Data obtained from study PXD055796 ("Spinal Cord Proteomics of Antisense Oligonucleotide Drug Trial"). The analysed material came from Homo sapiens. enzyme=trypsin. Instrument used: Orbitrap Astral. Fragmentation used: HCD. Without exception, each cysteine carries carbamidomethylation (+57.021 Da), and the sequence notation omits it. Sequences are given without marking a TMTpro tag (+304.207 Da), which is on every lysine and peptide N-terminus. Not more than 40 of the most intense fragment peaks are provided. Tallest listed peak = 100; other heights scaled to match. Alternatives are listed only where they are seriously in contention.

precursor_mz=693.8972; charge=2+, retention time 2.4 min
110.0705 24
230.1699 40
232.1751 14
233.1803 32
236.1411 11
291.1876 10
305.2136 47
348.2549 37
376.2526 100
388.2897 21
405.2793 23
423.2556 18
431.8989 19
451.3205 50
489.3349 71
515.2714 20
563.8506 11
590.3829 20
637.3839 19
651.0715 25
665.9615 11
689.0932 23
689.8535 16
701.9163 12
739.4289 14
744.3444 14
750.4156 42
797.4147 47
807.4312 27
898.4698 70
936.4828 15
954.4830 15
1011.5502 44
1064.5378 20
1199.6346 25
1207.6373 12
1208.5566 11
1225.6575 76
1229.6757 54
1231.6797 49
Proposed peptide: AITCGEK (98%)
Molecular formula: C47[13C]14H105N11[15N]4O18S; Precursor mass error: -2.5 ppm; Explained intensity: 49%; Bonds covered: 6 of 6; Species: Homo sapiens
Annotation:
| m/z | ion |
|---|---|
| 376.25 | b1+ |
| 489.33 | b2+ |
| 898.47 | y5+ |
| 451.32 | y1+ |
| 305.21 | intact tag |
| 797.41 | y4+ |
| 1011.55 | y6+ |
| 750.42 | b4+ |
| 348.25 | a1+ |
| 807.43 | b5+ |
| 590.38 | b3+ |
| 637.38 | y3+ |
| 936.48 | b6+ |